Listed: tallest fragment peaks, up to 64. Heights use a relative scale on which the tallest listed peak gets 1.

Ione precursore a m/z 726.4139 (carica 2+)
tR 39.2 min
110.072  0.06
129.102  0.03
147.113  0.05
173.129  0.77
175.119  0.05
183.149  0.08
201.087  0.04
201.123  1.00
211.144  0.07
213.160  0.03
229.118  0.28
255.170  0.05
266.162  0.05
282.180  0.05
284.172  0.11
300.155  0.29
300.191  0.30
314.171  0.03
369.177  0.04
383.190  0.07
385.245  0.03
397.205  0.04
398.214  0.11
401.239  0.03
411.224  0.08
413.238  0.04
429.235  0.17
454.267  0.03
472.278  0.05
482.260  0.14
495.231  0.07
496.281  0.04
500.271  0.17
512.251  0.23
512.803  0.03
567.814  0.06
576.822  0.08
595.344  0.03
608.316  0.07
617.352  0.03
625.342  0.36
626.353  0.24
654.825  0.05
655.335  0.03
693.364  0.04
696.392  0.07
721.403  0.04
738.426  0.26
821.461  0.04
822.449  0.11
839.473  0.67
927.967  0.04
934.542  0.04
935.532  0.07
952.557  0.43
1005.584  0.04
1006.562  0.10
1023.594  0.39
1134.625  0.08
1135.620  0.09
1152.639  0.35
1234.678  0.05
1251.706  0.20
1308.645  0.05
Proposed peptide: SIVEALTLLNNHK
Conf.: confident
Modified residues: none
Calculated monoisotopic mass: 1450.8144 Da
Precursor mass error: -0.8 ppm
Matched intensity: 89%
Cleavages seen: 10 of 12
Neutral mass: 1450.813 Da
Order not fixed by the main ion series: S1-I2, L9-N10
Peak annotations: 201.123 [b(2)], 173.129 [a(2)], 839.473 [y(7)], 952.557 [y(8)], 1023.594 [y(9)], 625.342 [y(5)], 1152.639 [y(10)], 300.191 [b(3)], 300.155 [int(VEA)], 229.118 [int(VE)], 738.426 [y(6)], 626.353 [y(11)++], 1251.706 [y(11)], 500.271 [b(5)], 429.235 [b(4)], 482.260 [b(5)-H2O], 284.172 [y(2)], 398.214 [y(3)], 822.449 [y(7)-NH3], 1006.562 [y(9)-NH3], 1135.620 [y(10)-NH3], 1134.625 [y(10)-H2O], 576.822 [y(10)++], 411.224 [b(4)-H2O], 935.532 [y(8)-NH3], 495.231 [y(4)-NH3], 608.316 [y(5)-NH3], 696.392 [b(7)-H2O], 567.814 [y(10)-H2O++], 110.072 [imm(H)], 472.278 [a(5)], 1234.678 [y(11)-NH3], 147.113 [y(1)], 266.162 [y(2)-H2O], 282.180 [b(3)-H2O], 721.403 [y(6)-NH3], 1005.584 [y(9)-H2O], 201.087 [int(EA)], 821.461 [y(7)-H2O], 413.238 [int(IVEA)], 934.542 [y(8)-H2O], 617.352 [y(11)-H2O++], 314.171 [int(EAL)], 595.344 [b(6)-H2O], 129.102 [y(1)-H2O], 401.239 [a(4)], 213.160 [int(IV)]

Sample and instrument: The biological material was derived from Homo sapiens. Recorded for this sample: run type: fraction series; strain: Hep3B; material: cells; health: hepatocellular carcinoma; method: Q Exactive, data-dependent LC-MS/MS; fraction: fraction 18. Fragmented by HCD.